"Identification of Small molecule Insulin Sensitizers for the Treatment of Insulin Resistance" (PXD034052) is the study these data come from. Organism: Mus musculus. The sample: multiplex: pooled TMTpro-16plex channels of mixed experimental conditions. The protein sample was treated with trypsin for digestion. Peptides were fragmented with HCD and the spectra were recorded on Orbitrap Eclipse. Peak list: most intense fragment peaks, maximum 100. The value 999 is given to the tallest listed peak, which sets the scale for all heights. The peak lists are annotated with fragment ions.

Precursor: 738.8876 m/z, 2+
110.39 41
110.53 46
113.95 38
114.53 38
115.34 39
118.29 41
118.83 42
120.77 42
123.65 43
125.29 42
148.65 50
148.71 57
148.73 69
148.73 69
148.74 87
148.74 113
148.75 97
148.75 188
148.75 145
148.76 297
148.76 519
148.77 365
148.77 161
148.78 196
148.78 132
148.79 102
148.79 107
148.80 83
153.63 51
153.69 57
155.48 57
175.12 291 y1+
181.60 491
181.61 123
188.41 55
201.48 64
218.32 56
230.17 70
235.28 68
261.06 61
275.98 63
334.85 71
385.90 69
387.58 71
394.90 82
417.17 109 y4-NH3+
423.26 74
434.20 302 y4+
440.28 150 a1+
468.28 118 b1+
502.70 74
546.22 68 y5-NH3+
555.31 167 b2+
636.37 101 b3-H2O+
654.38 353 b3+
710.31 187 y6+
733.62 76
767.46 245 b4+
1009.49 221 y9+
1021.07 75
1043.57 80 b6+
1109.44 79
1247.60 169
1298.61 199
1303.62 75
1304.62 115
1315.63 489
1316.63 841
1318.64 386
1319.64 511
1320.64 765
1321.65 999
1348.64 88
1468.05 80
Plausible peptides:
#1 [TMTpro]-YSVIFESGDR (0.99)
Mods: a TMTpro tag on the N-terminus
Molecular formula: C60[13C]7H102N14[15N]2O21
Calculated monoisotopic mass: 1475.7581 Da
Bond coverage: 6 of 9
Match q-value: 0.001
Protein's organism: Mus musculus
Observed mass: 1475.761 Da
Order not shown by the fragments: F5-E6, S7-D9